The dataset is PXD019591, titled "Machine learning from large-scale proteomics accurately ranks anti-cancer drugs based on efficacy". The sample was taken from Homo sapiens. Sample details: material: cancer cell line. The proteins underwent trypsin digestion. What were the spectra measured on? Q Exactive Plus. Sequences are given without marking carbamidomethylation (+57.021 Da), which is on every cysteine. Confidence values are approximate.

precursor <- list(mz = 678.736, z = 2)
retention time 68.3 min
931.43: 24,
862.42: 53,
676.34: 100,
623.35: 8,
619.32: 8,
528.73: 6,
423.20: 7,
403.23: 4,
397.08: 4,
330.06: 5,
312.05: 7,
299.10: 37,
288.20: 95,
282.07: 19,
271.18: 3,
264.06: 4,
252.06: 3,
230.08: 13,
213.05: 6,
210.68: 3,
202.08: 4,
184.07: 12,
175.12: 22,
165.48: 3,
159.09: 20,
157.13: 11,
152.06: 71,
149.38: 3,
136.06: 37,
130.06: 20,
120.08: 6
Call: NDS[Phospho]WGS[Phospho]FDLR (firm, 99%)
Mods: phosphorylation on S3 and phosphorylation on S6; Elemental formula: C52H75N15O24P2; Matched intensity: 61%; Bonds covered: 5 of 9; Protein: FMR1-interacting protein NUFIP2 (NUFIP2, Q7Z417); Protein positions: 650-659; Observed mass: 1355.457 Da
Annotation:
120.08  imm. F
159.09  imm. W
175.12  y1
202.08  a2
213.05  b2-NH3
230.08  b2
271.18  y2-NH3
288.20  y2
299.10  b3-H3PO4
397.08  b3
403.23  y3
619.32  y5-H3PO4
676.34  y6-H3PO4
862.42  y7-H3PO4